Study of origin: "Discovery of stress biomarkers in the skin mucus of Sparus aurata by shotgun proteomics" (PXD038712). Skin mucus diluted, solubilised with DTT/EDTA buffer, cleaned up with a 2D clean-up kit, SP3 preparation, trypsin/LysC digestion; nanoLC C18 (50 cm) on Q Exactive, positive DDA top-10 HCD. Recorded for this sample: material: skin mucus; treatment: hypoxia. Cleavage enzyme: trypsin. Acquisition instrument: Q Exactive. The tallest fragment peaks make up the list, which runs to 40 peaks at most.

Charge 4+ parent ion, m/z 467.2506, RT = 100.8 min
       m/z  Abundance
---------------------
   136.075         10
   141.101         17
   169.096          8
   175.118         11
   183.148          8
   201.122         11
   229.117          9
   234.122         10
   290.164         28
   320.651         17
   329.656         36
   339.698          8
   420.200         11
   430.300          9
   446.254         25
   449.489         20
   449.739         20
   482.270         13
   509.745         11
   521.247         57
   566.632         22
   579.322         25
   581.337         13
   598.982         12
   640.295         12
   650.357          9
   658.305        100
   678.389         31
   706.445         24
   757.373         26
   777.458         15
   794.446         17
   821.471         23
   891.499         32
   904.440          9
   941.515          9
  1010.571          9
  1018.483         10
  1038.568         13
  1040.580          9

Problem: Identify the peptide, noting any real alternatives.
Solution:
- APIRPDVVNFVHTNMR | 99%

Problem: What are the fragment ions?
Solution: 141.10 is a2; 169.10 is b2; 175.12 is y1; 320.65 is y5-H2O²⁺; 329.66 is y5²⁺; 420.20 is y3; 449.49 is y15⁴⁺; 449.74 is y15⁴⁺ M+1; 482.27 is internal-IRPD; 509.75 is y8²⁺; 521.25 is y4; 566.63 is y14³⁺; 579.32 is internal-PIRPD; 598.98 is y15³⁺; 640.30 is y5-H2O; 650.36 is b6; 658.31 is y5; 678.39 is internal-PIRPDV; 757.37 is y6; 904.44 is y7; 1018.48 is y8